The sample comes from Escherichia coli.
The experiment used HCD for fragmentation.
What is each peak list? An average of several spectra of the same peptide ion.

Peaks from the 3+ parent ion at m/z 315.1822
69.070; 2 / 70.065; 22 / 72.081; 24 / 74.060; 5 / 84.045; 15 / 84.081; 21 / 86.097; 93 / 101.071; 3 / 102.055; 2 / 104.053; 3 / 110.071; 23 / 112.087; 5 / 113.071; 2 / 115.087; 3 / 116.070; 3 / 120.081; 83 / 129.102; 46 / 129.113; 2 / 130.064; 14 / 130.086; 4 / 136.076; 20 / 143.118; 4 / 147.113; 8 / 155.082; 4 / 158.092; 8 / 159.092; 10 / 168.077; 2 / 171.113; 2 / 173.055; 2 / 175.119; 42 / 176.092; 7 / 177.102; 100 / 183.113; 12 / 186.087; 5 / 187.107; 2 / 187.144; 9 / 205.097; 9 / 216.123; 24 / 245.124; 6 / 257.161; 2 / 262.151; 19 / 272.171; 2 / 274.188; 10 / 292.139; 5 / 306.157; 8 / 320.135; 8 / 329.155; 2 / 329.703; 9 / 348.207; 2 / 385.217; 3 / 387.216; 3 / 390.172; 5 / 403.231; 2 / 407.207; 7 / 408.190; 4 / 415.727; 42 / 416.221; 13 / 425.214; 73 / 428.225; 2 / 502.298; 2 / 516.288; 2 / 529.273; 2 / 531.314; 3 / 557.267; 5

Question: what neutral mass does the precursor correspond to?
942.525 Da, obtained as 3 × (m/z − 1.00728).

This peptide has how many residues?
The peptide has 8 residues.

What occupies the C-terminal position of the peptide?
R, that is, arginine.

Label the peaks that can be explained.
y1 +R 175.119, y2 +V 274.188, y3 +E 403.231, y4 +V 502.298, y5++ +R 329.703, y6++ +D 387.216, y7++ +G 415.727, b2 +LG 171.113, b7++ 385.217, y1-NH3 158.092, y2-NH3 257.161, b4-NH3 425.214, b5-H2O++ 262.151, a2 143.118, int. GDR 329.155, int. GDRV 428.225, V immonium 72.081, E-H2O immonium 84.045, L/I immonium 86.097, E immonium 102.055, R-NH3 immonium 112.087, R immonium 129.113

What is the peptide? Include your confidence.
1. LGDRVEVR [99%]

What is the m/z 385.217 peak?
At m/z 385.217 the ion is b7++, which denotes the first 7 residues (LGDRVEV), charge 2+.

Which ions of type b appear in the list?
b2 and b7.